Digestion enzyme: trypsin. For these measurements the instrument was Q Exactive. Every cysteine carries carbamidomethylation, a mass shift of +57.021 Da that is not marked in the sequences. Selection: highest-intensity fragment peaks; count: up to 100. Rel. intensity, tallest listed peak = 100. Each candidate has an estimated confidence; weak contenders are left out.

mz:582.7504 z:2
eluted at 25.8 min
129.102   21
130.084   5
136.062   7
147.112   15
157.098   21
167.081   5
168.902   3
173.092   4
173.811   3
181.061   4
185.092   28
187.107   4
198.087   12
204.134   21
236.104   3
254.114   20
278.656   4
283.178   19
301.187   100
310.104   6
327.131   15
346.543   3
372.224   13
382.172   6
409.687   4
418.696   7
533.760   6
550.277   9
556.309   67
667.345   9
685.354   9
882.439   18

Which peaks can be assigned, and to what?
y1 +K 147.11, y2 +G 204.13, y3 +P 301.19, y4 +A 372.22, y6 +PS 556.31, y6(2+) 278.66, y7 +E 685.35, b2 +SP 185.09, y1-18 129.10, y1-17 130.08, y2-17 187.11, y3-18 283.18, y7-18 667.35, y9-98 882.44, b2-18 167.08, b3-98 254.11, b4-98 382.17, a2 157.10, precursor-98(2+) 533.76

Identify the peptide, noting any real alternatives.
SPS(ph)QEPSAPGK
Est. probability: 0.95

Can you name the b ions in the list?
b2.

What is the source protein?
Eukaryotic translation initiation factor 3 subunit B (Eif3b, Q8JZQ9), residues 88 to 98.